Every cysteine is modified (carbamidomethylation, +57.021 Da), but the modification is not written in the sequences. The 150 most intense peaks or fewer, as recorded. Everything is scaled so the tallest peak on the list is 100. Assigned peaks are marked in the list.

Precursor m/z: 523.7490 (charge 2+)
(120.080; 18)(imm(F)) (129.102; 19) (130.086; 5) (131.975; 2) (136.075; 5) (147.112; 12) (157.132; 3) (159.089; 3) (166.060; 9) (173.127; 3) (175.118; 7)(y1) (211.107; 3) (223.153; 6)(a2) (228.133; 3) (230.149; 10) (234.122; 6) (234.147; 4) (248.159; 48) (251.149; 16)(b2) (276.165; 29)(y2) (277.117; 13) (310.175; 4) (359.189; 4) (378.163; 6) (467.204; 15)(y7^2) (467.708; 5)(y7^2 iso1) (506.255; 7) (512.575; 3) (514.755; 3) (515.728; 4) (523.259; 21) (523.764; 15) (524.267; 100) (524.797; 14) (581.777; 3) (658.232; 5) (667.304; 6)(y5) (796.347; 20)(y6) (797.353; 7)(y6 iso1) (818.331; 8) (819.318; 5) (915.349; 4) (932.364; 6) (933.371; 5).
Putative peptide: LHEEFDTR
How sure: 0.99
Modified residues: none; Calculated monoisotopic mass: 1045.4829 Da; Error: +0.5 ppm; Explained intensity: 26%; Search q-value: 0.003; Protein's organism: Caenorhabditis elegans; Order taken from the database: E4-D6

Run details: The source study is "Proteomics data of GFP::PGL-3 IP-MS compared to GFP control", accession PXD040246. Material from Caenorhabditis elegans was analysed. Sample details: material: embryos; treatment: heat stress (26 °C); extract: GFP-Trap immunoprecipitation. Proteins were digested with trypsin. Instrument: Orbitrap Exploris 480; fragmentation: HCD.